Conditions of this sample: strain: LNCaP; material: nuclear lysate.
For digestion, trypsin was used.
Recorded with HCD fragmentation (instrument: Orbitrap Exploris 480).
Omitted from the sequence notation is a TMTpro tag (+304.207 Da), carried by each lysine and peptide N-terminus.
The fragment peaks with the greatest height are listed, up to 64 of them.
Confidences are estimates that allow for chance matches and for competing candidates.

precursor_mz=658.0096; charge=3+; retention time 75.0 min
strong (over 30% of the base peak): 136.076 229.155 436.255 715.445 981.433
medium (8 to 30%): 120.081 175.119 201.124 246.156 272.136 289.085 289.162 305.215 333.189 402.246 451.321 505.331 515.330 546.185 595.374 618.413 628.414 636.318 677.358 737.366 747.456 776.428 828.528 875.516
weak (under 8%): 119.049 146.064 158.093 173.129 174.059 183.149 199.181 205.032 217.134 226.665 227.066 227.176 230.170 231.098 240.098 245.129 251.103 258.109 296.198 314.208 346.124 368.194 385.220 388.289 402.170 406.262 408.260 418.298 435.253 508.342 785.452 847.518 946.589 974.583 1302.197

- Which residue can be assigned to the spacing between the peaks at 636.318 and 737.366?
  Observed 101.048, residue mass 101.048, matched to threonine (T).

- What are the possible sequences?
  {"MPCTEDYLSLILNR": "99%"}

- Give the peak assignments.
  136.076 → imm. Y
436.255 → b1
715.445 → y6
981.433 → b6
175.119 → y1
828.528 → y7
636.318 → b3
402.246 → y3
515.330 → y4
201.124 → internal LS
628.414 → y5
289.162 → y2
272.136 → y2-NH3
305.215 → tag ion
737.366 → b4
546.185 → internal PCTED
296.198 → internal LSL-H2O
408.260 → a1
314.208 → internal LSL
385.220 → y3-NH3
227.176 → internal LI
173.129 → internal LS-CO
199.181 → internal LI-CO
158.093 → y1-NH3
346.124 → internal TED
231.098 → internal TE

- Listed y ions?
  y1, y2, y3, y4, y5, y6 and y7.